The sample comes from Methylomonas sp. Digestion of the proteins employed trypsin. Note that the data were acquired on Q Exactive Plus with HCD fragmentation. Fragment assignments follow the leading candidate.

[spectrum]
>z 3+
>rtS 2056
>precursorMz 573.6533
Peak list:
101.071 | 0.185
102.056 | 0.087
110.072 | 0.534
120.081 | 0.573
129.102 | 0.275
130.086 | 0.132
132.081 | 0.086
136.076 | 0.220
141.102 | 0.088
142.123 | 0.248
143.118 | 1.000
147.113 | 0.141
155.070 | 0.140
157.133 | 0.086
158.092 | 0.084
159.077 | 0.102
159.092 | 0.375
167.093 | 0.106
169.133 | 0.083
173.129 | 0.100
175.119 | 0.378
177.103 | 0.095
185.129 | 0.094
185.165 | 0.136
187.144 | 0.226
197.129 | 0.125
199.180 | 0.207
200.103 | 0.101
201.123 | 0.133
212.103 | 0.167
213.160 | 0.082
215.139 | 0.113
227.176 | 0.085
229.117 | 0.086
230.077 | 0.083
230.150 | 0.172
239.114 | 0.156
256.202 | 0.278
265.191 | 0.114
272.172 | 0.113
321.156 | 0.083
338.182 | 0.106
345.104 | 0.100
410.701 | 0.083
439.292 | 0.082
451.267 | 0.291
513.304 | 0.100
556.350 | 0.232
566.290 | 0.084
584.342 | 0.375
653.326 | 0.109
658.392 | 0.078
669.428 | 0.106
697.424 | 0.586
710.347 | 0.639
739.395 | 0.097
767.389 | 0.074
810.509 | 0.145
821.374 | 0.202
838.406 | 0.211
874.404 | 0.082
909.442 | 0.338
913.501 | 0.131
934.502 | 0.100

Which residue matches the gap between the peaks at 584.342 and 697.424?
Measured gap 113.082 versus residue mass 113.084: a match to leucine or isoleucine (L/I).

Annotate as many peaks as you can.
y1	175.119
y2	338.182
y3	451.267
y4	566.290
y5	653.326
y6	710.347
y7	838.406
y8	909.442
b5	513.304
b6	584.342
b7	697.424
b8	810.509
y1-NH3	158.092
y2-NH3	321.156
y7-NH3	821.374
y7-H2O++	410.701
a6	556.350
a7	669.428
imm. Q	101.071
imm. E	102.056
imm. Y	136.076

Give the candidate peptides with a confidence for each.
* KAELAALIAQGSDLYR - high